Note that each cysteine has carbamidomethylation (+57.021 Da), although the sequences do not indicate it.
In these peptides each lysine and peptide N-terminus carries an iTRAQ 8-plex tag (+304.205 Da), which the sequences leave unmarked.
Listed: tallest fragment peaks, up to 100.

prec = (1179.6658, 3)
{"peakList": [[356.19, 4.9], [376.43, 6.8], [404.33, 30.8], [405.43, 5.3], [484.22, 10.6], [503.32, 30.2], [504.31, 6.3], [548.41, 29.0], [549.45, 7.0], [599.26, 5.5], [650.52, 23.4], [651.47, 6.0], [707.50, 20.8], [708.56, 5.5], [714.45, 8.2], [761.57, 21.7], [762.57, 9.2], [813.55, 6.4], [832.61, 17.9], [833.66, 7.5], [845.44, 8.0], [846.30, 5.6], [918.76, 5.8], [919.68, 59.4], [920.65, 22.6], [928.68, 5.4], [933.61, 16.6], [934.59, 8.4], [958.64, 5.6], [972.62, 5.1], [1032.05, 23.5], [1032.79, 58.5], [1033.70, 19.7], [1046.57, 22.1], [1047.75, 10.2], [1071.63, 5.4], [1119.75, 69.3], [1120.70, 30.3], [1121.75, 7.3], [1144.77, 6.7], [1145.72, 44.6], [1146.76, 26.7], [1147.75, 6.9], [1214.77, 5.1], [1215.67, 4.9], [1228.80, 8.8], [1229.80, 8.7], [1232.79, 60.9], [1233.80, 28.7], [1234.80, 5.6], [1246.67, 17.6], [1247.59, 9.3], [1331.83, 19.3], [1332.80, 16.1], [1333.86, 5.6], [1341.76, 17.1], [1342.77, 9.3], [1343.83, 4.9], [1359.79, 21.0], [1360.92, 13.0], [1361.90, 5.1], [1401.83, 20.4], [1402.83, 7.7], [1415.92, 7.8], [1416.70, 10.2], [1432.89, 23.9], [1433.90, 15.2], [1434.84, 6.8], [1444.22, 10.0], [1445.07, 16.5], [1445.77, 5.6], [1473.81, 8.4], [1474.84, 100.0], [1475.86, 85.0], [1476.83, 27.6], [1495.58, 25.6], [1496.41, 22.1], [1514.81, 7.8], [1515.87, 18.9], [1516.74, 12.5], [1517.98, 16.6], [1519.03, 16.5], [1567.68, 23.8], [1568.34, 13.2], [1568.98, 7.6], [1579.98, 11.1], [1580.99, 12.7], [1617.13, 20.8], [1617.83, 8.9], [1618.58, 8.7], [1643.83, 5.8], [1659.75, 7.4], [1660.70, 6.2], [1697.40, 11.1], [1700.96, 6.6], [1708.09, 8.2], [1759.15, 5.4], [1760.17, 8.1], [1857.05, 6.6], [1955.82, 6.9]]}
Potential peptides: {"VVFGPELVTLDPEEQFTVLSLSAGRPK": "very high"}
Modified residues: only the fixed ones; Formula: C148[13C]14H262N38[15N]2O47; Calculated monoisotopic mass: 3535.9751 Da; Share of listed intensity explained: 73%; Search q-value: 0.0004; From protein: Major vault protein (Mvp, Q62667); Residues: 480-506; Residues whose order the peaks leave open: P5-E6, T9-L10, P12-E13, G24-R25, P26-K27
Annotated peaks:
376.43: a1
404.33: b1
405.43: b1 isotope
503.32: b2
504.31: b2 isotope
548.41: y2
549.45: y2 isotope
650.52: b3
651.47: b3 isotope
707.50: b4
708.56: b4 isotope
761.57: y4
762.57: y4 isotope
832.61: y5
833.66: y5 isotope
919.68: y6
920.65: y6 isotope
933.61: b6
934.59: b6 isotope
1032.05: y16++
1032.79: y7
1033.70: y7 isotope
1046.57: b7
1047.75: b7 isotope
1119.75: y8
1120.70: y8 isotope
1145.72: b8
1146.76: b8 isotope
1214.77: y9-H2O
1228.80: b9-H2O
1232.79: y9
1233.80: y9 isotope
1246.67: b9 or y20++
1331.83: y10
1332.80: y10 isotope
1341.76: b10-H2O
1342.77: b10-H2O isotope
1359.79: b10
1360.92: b10 isotope
1432.89: y11
1433.90: y11 isotope
1444.22: y24++
1474.84: b11
1475.86: b11 isotope
1495.58: b25++
1517.98: y25++
1567.68: y26++
1579.98: y12
1580.99: y12 isotope
1700.96: b13
1708.09: y13

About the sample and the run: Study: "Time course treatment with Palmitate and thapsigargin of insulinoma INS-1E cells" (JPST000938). organism=Rattus rattus. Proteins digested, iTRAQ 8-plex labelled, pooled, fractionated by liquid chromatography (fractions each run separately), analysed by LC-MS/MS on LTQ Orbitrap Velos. Sample conditions: material: INS-1E insulinoma cells; strain: INS-1E. Proteolysis: trypsin. Fragmentation was carried out by CID, with LTQ Orbitrap Velos as the instrument. The fragment scans are low resolution (about ±0.5 m/z).